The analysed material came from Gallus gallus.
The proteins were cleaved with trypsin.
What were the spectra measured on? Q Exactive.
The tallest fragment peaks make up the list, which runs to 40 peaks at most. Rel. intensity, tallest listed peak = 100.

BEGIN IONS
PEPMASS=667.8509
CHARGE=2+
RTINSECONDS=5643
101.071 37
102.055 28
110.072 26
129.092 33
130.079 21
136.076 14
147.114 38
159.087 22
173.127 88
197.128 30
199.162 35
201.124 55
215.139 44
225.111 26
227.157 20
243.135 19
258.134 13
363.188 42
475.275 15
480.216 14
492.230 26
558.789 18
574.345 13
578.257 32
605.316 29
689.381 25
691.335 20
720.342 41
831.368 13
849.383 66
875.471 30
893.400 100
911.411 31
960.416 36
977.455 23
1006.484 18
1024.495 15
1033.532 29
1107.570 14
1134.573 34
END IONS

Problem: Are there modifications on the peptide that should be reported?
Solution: Nope.

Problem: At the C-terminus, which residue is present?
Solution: Lysine, written K.

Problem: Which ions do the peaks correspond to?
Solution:
147.114	y1
173.127	a2
201.124	b2
558.789	y10-H2O^2
574.345	y5
689.381	y6
875.471	y7
1033.532	y9
1134.573	y10

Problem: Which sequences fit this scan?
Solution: SLTGTWDVNTLK (confident, 99%)

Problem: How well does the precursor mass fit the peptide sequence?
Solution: We calculate m/z 667.8512, so the error is -0.4 ppm.